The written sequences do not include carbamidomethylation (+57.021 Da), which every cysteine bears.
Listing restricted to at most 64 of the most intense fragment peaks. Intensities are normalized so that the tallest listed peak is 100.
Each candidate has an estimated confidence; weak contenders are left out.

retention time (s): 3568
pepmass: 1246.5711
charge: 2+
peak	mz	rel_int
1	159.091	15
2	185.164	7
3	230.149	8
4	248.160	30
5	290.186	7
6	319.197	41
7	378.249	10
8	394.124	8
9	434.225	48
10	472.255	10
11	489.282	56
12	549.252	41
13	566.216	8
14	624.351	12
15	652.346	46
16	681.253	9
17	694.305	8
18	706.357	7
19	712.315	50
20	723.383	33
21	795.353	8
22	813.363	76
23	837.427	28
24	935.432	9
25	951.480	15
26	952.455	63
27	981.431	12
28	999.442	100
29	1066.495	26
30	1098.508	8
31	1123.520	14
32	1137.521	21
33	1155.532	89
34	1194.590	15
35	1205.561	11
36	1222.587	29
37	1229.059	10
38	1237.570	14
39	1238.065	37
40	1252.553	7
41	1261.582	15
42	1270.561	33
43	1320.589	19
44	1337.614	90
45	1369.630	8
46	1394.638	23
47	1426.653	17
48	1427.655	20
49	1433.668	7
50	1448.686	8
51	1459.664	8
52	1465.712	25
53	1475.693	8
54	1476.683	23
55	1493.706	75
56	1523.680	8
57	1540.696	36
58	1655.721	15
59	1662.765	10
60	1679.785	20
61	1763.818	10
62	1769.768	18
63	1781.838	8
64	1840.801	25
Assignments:
ion	m/z
y8	999.442
b12	1337.614
y10	1155.532
y7	813.363
b14	1493.706
b8	952.455
b4	489.282
y6	712.315
y4	434.225
b5	652.346
y3	319.197
y5	549.252
prec-NH3^2	1238.065
y14	1540.696
b6	723.383
y11	1270.561
y2	248.160
b11	1222.587
b7	837.427
b9	1066.495
a14	1465.712
y17	1840.801
b14-NH3	1476.683
b13	1394.638
y20^2	1137.521
b15	1679.785
y13 13C	1427.655
b12-NH3	1320.589
y16	1769.768
y13	1426.653
y15	1655.721
a11	1194.590
immonium W	159.091
b10	1123.520
prec-H2O^2	1237.570
y8-H2O	981.431
a5	624.351
b11-NH3	1205.561
b16-NH3	1763.818
b4-NH3	472.255
b15-NH3	1662.765
b8-NH3	935.432
y14-NH3	1523.680
y2-H2O	230.149
y9	1098.508
y12	1369.630
y7-H2O	795.353
internal YDD	394.124
b14-H2O	1475.693
y6-H2O	694.305
b6-NH3	706.357
internal FK[+14.0157]	290.186
y11-H2O	1252.553
Matches:
  AFK[+14.0157]QYANDNGVDGVWTYDDATK (very likely)
Modifications: methylation on K3; Chemical formula: C111H158N28O38; Bonds covered: 18 of 21; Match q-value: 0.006; Protein's organism: Streptococcus sp.; Order not shown by the fragments: A1-F2, K3-Q4, T21-K22

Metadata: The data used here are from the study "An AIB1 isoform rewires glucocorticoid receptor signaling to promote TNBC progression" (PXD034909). Sample: Homo sapiens. The sample: strain: HEK-293T; material: cells; genotype: transient overexpression of murine AIB1 exon 5 skipped isoform (AIB1∆5); time: 24 h after transfection; treatment: pull-down with anti-AIB1 antibody; extract: AIB1 immunoprecipitate. Proteins were subjected to digestion with trypsin. Setup: Orbitrap Fusion Lumos, HCD.